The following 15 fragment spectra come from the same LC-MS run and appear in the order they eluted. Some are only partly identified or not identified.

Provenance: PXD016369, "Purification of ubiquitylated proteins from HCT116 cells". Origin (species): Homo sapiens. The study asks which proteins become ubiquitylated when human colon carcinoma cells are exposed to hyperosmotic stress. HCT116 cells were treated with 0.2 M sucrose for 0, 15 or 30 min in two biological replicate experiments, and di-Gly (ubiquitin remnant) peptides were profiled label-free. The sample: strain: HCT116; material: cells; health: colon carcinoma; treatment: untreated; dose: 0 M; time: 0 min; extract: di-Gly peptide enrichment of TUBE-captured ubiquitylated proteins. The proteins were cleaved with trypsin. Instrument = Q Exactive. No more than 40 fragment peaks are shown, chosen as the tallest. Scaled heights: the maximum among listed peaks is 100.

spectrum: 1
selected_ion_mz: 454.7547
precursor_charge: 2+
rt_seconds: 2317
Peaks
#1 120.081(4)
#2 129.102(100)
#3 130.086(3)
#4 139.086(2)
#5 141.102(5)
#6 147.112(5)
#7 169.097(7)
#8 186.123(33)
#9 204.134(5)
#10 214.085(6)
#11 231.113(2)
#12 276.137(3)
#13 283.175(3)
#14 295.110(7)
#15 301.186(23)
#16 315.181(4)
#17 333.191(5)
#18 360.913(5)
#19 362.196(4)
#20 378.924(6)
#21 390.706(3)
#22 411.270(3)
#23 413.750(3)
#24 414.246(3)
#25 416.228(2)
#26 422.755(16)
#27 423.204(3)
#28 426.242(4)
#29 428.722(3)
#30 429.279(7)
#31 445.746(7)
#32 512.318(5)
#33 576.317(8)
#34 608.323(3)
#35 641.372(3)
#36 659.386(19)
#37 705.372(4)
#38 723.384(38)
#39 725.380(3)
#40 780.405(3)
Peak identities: 129.10 -> y1-H2O | 723.38 -> y6 | 186.12 -> b2 | 301.19 -> y3 | 659.39 -> y6-CH4SO | 422.76 -> prec-CH4SO++ | 576.32 -> y5 | 169.10 -> b2-NH3 | 429.28 -> y4 | 445.75 -> prec-H2O++ | 295.11 -> int FM[Oxidation] | 512.32 -> y5-CH4SO | 204.13 -> y2 | 333.19 -> b3 | 147.11 -> y1 | 426.24 -> y7++ | 315.18 -> b3-H2O | 362.20 -> y6++ | 705.37 -> b6 | 120.08 -> immonium F | 283.18 -> y3-H2O | 641.37 -> b6-CH4SO | 276.14 -> int M[Oxidation]K | 608.32 -> b5 | 130.09 -> y1-NH3 | 411.27 -> y4-H2O | 423.20 -> int KFM[Oxidation] | 416.23 -> b4-CH4SO
Top hit: GKFM[Oxidation]KPGK, 99%
PTMs: oxidation on M4; Formula: C41H69N11O10S; Bond coverage: 7 of 7; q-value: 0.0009; Residues the ladder does not order: none

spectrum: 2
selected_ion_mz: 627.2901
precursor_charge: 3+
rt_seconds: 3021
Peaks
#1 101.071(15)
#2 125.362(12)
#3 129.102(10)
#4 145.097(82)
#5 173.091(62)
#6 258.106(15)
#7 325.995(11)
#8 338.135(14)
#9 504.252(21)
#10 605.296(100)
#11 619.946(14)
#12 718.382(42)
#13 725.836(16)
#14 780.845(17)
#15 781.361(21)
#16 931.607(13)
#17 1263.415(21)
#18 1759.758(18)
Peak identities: 605.30 -> y5 | 145.10 -> a2 | 173.09 -> b2 | 718.38 -> y6 | 504.25 -> y4 | 725.84 -> y11++ | 101.07 -> immonium Q | 258.11 -> int EQ
Top hit: TAEQSC[Carbamidomethyl]DQK[GG]LTNTNR, 90%
PTMs: carbamidomethylation on C6 and a diglycine remnant of ubiquitin on K9; Formula: C72H122N26O31S; Bond coverage: 5 of 14; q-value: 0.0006; Residues the ladder does not order: T1-A2, E3-Q4, S5-K9, N12-R15

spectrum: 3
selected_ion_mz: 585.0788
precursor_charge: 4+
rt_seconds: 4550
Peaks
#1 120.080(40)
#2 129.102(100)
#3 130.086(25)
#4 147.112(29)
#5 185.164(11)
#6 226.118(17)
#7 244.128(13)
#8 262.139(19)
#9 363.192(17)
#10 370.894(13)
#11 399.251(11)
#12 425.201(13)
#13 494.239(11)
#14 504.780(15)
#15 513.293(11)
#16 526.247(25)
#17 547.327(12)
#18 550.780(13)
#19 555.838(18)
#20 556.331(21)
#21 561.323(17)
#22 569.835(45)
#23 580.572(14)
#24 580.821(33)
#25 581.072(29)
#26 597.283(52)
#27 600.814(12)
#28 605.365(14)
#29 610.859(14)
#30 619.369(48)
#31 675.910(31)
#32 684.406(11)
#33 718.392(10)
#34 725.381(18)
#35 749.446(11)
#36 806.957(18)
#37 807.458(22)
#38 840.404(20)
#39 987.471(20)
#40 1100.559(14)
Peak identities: 129.10 -> y1-H2O | 619.37 -> b9++ | 569.84 -> b8++ | 580.82 -> prec-NH3++++ | 147.11 -> y1 | 581.07 -> prec-NH3++++ isotope | 130.09 -> y1-NH3 | 561.32 -> b8-NH3++ | 504.78 -> b7-NH3++ | 610.86 -> b9-NH3++ | 580.57 -> prec-H2O++++ | 1100.56 -> y10 | 550.78 -> y10++ | 513.29 -> b7++
Top hit: [Acetyl]-K[GG]RLVC[Carbamidomethyl]VLLVC[Carbamidomethyl]SSAVAQLHK, 60%; else anything else, 40%

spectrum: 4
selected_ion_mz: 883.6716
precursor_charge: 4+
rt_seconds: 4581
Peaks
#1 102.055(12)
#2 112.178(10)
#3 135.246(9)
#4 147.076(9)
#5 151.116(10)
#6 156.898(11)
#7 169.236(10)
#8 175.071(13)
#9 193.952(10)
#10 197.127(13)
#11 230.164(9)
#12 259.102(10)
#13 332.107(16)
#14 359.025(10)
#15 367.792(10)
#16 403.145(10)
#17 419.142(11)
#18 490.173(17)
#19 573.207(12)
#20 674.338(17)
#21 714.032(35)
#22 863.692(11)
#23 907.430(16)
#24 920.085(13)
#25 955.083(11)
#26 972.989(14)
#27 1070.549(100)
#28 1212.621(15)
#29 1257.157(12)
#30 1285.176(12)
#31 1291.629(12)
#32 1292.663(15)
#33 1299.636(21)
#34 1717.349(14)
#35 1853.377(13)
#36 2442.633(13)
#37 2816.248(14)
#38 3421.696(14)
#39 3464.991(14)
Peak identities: 1070.55 -> y18++ | 714.03 -> y18+++ | 1299.64 -> y23++ | 490.17 -> b5 | 674.34 -> y6 | 332.11 -> int SED | 907.43 -> y15-NH3++ | 1212.62 -> y21++ | 197.13 -> int PV | 175.07 -> b2 | 573.21 -> b6-H2O | 102.06 -> immonium E | 419.14 -> b4 | 259.10 -> int SGN | 403.15 -> int SEDA | 147.08 -> a2
Top hit: SSEDATDDISSGNIPVLQKDK[GG]DNTNVNADVQK, 30%; else SSEDATDDISSGNIPVLQK[GG]DKDNTNVNADVQK, 25%; else anything else, 45%

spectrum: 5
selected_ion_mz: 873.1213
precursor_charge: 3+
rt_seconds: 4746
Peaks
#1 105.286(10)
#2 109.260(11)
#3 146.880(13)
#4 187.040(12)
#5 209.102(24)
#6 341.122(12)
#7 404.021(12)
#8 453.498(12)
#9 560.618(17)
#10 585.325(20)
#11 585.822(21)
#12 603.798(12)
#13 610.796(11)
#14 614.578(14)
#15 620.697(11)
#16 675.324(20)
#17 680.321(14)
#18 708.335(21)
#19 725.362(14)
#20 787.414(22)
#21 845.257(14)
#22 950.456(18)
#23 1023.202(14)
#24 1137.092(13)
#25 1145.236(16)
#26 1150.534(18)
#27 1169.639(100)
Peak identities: 1169.64 -> y11 | 209.10 -> b2 | 787.41 -> y7 | 585.82 -> y11++ isotope | 708.34 -> b6 | 585.33 -> y11++ | 675.32 -> b11++ | 950.46 -> b7 | 1150.53 -> b9
Top hit: AHEEQLK[GG]EAQAVPATLPELEATK, 90%
PTMs: a diglycine remnant of ubiquitin on K7; Formula: C113H185N31O40; Bond coverage: 7 of 22; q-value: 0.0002; Residues the ladder does not order: A1-H2, E3-L6, E8-A9, Q10-A11, P13-L16, P17-K23

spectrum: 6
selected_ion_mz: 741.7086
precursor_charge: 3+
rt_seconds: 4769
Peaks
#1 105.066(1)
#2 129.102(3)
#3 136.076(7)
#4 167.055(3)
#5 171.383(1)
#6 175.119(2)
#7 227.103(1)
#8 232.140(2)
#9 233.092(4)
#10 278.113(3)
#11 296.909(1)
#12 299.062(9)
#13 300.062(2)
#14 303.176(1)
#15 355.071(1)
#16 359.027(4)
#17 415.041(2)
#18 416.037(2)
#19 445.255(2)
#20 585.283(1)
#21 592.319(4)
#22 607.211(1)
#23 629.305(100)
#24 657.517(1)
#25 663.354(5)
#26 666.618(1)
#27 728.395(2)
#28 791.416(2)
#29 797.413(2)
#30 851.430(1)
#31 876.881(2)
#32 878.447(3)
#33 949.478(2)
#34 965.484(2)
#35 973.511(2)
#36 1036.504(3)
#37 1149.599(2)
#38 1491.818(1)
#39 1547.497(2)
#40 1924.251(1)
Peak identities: 629.31 -> b10-NH3++ | 136.08 -> immonium Y | 663.35 -> y6 | 592.32 -> y5 | 1036.50 -> y10 | 278.11 -> b2 | 878.45 -> y8 | 445.26 -> y4 | 973.51 -> y17++ | 791.42 -> y7 | 797.41 -> int PEQTK[GG]V | 1149.60 -> y11 | 949.48 -> y9 | 175.12 -> y1 | 227.10 -> int PE | 303.18 -> y2
Top hit: YNPEQTK[GG]VLSASQAFAAQR, 99%
PTMs: a diglycine remnant of ubiquitin on K7; Formula: C96H151N29O32; Bond coverage: 11 of 18; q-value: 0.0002; Residues the ladder does not order: Y1-N2, P3-V8

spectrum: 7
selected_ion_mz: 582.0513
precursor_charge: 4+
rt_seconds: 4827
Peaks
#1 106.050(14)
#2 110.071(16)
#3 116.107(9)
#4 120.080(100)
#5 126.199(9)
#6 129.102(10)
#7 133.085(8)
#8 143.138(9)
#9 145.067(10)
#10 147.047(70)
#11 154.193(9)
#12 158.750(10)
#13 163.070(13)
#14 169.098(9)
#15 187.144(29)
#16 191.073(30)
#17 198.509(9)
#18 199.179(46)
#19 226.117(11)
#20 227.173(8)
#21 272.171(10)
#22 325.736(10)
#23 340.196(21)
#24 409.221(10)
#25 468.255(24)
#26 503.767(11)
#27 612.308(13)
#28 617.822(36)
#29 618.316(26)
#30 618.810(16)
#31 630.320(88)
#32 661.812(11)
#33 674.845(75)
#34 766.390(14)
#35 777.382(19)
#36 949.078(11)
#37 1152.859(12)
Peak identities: 120.08 -> immonium F | 630.32 -> y5 | 674.85 -> b12++ | 199.18 -> a2 | 617.82 -> b11++ | 468.26 -> int PK[GG]Q | 340.20 -> int PK[GG] | 777.38 -> y6 | 110.07 -> immonium H | 766.39 -> b14-NH3++ | 106.05 -> y1 | 612.31 -> y5-H2O | 163.07 -> y2 | 503.77 -> b9++ | 227.17 -> b2
Top hit: IIDKNGIHDLDNISFPK[GG]QGS, 90%
PTMs: a diglycine remnant of ubiquitin on K17; Formula: C101H161N29O34; Bond coverage: 8 of 19; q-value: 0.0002; Residues the ladder does not order: D3-D9, L10-D11, I13-S14, P16-Q18

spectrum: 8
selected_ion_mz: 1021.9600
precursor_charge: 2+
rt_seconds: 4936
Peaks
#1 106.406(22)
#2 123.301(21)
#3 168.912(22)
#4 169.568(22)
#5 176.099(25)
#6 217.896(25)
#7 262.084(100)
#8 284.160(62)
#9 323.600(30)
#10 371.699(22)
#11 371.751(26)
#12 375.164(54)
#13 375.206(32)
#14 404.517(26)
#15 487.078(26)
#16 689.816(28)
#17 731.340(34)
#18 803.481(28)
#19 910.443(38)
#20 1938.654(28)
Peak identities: 262.08 -> b2 | 375.16 -> b3 | 910.44 -> y6 | 731.34 -> b6 | 375.21 -> y2
Top hit: TC[Carbamidomethyl]LLNETGDEPFQYK[GG]N, 90%
PTMs: carbamidomethylation on C2 and a diglycine remnant of ubiquitin on K15; Formula: C87H131N23O32S; Bond coverage: 5 of 15; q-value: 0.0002; Residues the ladder does not order: T1-C2, L4-E6, T7-E10, P11-Y14, K15-N16

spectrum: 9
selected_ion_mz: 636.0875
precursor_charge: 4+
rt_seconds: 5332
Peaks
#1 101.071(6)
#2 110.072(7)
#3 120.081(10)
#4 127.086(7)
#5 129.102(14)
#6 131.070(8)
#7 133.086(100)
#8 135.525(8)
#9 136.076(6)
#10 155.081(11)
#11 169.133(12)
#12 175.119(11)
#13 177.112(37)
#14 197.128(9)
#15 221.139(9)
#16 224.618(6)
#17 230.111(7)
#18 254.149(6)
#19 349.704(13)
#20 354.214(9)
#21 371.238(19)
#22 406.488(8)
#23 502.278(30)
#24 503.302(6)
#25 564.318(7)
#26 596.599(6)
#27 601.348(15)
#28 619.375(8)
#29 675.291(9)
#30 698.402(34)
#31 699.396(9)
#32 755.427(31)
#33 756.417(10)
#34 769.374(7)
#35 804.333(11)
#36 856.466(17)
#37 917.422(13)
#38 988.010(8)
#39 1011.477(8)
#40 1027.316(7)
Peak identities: 698.40 -> y6 | 755.43 -> y7 | 502.28 -> y4 | 371.24 -> y3 | 856.47 -> y8 | 601.35 -> y5 | 349.70 -> y6++ | 917.42 -> b9 | 804.33 -> b8 | 175.12 -> y1 | 354.21 -> y3-NH3 | 675.29 -> b7 | 101.07 -> immonium Q | 254.15 -> int GPV
Top hit: KGDSSAEELK[GG]LATQLTGPVMPVR, 90%
PTMs: a diglycine remnant of ubiquitin on K10; Formula: C108H185N31O37S; Bond coverage: 10 of 22; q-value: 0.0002; Residues the ladder does not order: K1-E7, K10-L15, P21-V22

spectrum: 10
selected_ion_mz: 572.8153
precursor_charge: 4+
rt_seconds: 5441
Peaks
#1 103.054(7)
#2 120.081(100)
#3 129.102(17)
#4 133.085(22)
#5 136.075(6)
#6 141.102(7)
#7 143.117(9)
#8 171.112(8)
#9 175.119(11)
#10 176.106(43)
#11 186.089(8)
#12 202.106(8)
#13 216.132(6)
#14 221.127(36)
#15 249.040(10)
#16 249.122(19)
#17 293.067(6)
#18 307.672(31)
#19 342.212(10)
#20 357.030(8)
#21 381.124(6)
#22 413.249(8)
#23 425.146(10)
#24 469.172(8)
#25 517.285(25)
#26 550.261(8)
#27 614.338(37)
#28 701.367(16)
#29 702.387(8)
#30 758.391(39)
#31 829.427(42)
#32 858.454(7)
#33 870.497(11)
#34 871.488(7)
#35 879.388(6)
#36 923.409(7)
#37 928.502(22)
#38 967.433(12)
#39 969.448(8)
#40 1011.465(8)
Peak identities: 120.08 -> immonium F | 829.43 -> y8 | 758.39 -> y7 | 614.34 -> y5 | 221.13 -> a2 | 307.67 -> y5++ | 517.29 -> y4 | 928.50 -> y9 | 249.12 -> b2 | 701.37 -> y6 | 175.12 -> y1 | 143.12 -> int GL-CO | 171.11 -> int GL
Top hit: FTGLSK[GG]EELLKVAGSPGWVR, 50%; else FTGLSKEELLK[GG]VAGSPGWVR, 40%

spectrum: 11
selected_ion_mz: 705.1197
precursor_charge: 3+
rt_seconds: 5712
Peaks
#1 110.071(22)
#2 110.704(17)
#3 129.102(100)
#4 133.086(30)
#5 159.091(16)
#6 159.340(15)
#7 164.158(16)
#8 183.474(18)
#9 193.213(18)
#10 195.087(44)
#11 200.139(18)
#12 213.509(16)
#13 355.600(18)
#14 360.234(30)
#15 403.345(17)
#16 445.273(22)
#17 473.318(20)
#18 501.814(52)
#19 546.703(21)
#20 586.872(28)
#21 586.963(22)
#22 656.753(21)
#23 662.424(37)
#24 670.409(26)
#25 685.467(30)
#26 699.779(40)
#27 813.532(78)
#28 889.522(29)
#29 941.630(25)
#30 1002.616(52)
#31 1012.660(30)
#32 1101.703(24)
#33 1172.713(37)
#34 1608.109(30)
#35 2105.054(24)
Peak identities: 129.10 -> y1-H2O | 813.53 -> y7 | 501.81 -> b10++ | 1002.62 -> b10 | 195.09 -> b2 | 1172.71 -> b12 | 360.23 -> y3 | 685.47 -> y6 | 1012.66 -> y9 | 889.52 -> b9 | 586.87 -> b12++ | 941.63 -> y8 | 1101.70 -> b11 | 445.27 -> b9++ | 110.07 -> immonium H | 473.32 -> y4 | 200.14 -> int AK
Top hit: GHLLGRLAAIVAKQVLLGRK, 90%
PTMs: none; Formula: C96H173N31O22; Bond coverage: 9 of 19; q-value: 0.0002; Residues the ladder does not order: G1-H2, L3-A9, V15-L16, G18-K20

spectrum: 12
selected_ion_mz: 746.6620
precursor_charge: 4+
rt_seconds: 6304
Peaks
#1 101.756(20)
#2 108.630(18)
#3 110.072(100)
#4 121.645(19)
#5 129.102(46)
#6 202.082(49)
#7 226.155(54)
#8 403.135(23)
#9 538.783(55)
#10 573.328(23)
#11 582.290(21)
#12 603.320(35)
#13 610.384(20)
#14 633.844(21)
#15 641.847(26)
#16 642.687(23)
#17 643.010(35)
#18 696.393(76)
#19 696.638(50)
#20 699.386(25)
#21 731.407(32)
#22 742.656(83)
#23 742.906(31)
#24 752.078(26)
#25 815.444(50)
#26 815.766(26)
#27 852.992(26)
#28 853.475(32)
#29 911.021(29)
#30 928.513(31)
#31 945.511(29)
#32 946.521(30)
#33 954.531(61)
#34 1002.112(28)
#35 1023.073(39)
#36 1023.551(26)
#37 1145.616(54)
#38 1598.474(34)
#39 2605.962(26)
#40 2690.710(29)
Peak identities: 110.07 -> immonium H | 696.39 -> y24++++ | 954.53 -> y17++ | 538.78 -> b9++ | 226.16 -> int PK | 1145.62 -> y10 | 696.64 -> y24++++ isotope | 815.44 -> y21+++ | 202.08 -> b2 | 1023.07 -> y18++ | 603.32 -> y5 | 731.41 -> y6 | 946.52 -> y8 isotope | 911.02 -> y16++ | 945.51 -> y8 | 641.85 -> y11++ | 573.33 -> y10++ | 642.69 -> b17+++ | 582.29 -> b10++
Top hit: SNPKIWNVHSVLNVLHSLVDKSNINR, 90%
PTMs: none; Formula: C132H215N41O38; Bond coverage: 11 of 25; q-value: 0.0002; Residues the ladder does not order: S1-N2, P3-I5, W6-V8, V11-L15, V19-D20, S22-R26

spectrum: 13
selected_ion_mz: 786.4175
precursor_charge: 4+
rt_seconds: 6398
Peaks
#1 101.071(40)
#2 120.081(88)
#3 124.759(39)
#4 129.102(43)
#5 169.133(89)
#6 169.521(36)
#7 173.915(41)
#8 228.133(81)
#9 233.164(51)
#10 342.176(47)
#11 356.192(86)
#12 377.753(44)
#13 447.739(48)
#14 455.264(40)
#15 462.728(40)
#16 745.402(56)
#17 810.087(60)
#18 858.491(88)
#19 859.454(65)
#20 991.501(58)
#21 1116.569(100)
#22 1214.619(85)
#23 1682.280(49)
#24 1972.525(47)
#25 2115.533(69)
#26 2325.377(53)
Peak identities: 1116.57 -> y18++ | 858.49 -> y8 | 120.08 -> immonium F | 356.19 -> b3 | 1214.62 -> y20++ | 228.13 -> b2 | 810.09 -> y20+++ | 991.50 -> y16++ | 745.40 -> y7 | 342.18 -> int NQV | 129.10 -> y1-H2O | 101.07 -> immonium Q | 455.26 -> b4
Top hit: LNQVIFPVSYNDKFYK[GG]DVLEVGELAK, 45%; else LNQVIFPVSYNDK[GG]FYKDVLEVGELAK, 45%

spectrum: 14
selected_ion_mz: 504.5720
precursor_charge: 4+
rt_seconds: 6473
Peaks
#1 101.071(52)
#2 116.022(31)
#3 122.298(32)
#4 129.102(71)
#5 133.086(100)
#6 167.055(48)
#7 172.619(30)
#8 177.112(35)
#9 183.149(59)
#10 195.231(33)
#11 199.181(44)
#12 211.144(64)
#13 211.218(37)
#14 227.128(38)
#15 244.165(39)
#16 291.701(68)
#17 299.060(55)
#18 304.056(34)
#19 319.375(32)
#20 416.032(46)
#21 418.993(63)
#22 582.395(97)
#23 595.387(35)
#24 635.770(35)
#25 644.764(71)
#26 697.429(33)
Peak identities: 582.40 -> y5 | 129.10 -> y1-H2O | 291.70 -> y5++ | 211.14 -> b2 | 183.15 -> a2 | 101.07 -> immonium Q | 244.17 -> y2
Top hit: LPLATIVKDLVAQAPLKPK, 60%; else anything else, 40%

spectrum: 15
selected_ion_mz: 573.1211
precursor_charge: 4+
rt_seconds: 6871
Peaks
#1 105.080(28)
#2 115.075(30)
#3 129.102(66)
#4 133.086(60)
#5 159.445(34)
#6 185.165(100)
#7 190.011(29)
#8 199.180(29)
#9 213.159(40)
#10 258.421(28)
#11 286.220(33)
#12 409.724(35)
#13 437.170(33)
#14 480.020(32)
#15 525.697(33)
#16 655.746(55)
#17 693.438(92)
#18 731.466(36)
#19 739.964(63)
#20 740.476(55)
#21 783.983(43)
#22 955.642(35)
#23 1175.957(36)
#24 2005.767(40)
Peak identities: 185.17 -> a2 | 129.10 -> y1-H2O | 783.98 -> y16++ | 213.16 -> b2 | 955.64 -> y9
Top hit: VLLVGLKGLGAEIAKNLILAGVK, 60%; else anything else, 40%